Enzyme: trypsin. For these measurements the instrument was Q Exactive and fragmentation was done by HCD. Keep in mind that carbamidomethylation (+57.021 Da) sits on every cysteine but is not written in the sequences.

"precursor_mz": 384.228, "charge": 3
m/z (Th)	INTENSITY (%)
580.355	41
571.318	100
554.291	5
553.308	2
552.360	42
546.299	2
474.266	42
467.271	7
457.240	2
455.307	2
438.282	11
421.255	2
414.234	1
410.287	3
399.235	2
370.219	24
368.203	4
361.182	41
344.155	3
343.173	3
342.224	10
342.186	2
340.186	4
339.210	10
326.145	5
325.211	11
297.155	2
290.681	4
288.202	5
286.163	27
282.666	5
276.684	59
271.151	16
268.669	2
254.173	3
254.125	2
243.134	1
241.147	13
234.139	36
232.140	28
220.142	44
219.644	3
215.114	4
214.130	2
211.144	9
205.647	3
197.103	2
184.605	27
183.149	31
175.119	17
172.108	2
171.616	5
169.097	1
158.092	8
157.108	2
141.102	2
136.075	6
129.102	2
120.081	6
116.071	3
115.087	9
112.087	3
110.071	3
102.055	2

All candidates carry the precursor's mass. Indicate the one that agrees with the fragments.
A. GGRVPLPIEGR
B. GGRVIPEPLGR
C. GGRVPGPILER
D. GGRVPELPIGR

A, peptide GGRVPLPIEGR. Totals of matched b and y ions: 13 for A, 8 for B, 5 for C and 6 for D.

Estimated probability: 99%
Fragment matches: y1 175.12, y2 232.14, y3 361.18, y4 474.27, y5 571.32, y5 2+ 286.16, b3 271.15, b4 370.22, b5 467.27, b5 2+ 234.14, b6 580.36, b6 2+ 290.68, b7 2+ 339.21, y1-H2O 157.11, y1-NH3 158.09, y2-H2O 214.13, y2-NH3 215.11, y3-H2O 343.17, y3-NH3 344.16, y4-NH3 457.24, y5-H2O 553.31, y5-NH3 554.29, b3-NH3 254.13, a4 342.22, a6 552.36, internal PL-CO 183.15, internal PL 211.14, internal IE 243.13, internal PIE 340.19, imm(E) 102.06, imm(R-NH3) 112.09